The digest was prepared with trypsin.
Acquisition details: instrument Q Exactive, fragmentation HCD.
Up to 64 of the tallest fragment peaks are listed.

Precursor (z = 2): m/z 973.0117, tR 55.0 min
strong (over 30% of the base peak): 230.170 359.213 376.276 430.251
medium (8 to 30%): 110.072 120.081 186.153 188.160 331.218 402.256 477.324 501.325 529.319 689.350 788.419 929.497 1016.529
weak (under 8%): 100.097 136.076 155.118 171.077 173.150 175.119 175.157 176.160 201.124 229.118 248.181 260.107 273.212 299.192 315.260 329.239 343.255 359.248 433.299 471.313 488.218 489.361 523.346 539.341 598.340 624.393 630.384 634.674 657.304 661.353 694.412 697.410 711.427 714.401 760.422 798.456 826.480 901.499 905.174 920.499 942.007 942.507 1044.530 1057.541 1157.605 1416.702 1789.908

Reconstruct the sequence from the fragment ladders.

The uncharged mass of the precursor at m/z 973.0117 (2+) is 1944.009 Da.

y ions read from the C-terminal end; the starting point is water plus a proton (19.018):
y1 376.276: +357.258 = K(+229.16)
y2 477.324: +101.048 = T
y3 624.393: +147.069 = F
y4 711.427: +87.034 = S
y5 798.456: +87.029 = S
y6 929.497: +131.041 = M
y7 1044.530: +115.033 = D
y8 1157.605: +113.075 = L/I
y10 1416.702: +259.097 = a gap that could be C(+57.02) + V, or M + Q
Between the last y ion and the whole peptide (MH+): 528.31 = a gap that could be L/I + W, after taking off the terminal +229.16

b ladder, starting at 1.007 for a proton, read from the N-terminus:
b1 359.213: +358.206 = E with the terminal +229.16
b2 430.251: +71.038 = A
b3 529.319: +99.068 = V
b4 689.350: +160.031 = C(+57.02)
b5 788.419: +99.069 = V
b6 901.499: +113.080 = L/I
b7 1016.529: +115.030 = D

We match the spectrum to (+229.16)-EAVC(+57.02)VIDMSSFTK(+229.16), calculated mass 1944.010 Da. Caveat: nothing in these steps tells L from I.

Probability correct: 0.99
Fragment matches:
- 120.081: imm F
- 201.124: internal ID-CO
- 229.118: internal ID
- 230.170: whole tag
- 260.107: internal VC(+57.02)
- 331.218: a1
- 359.213: b1
- 359.248: y1-NH3
- 376.276: y1
- 402.256: a2
- 430.251: b2
- 477.324: y2
- 488.218: internal C(+57.02)VID
- 501.325: a3
- 529.319: b3
- 624.393: y3
- 661.353: a4
- 689.350: b4
- 711.427: y4
- 760.422: a5
- 788.419: b5
- 798.456: y5
- 901.499: b6
- 929.497: y6
- 1016.529: b7
- 1044.530: y7
- 1157.605: y8
- 1416.702: y10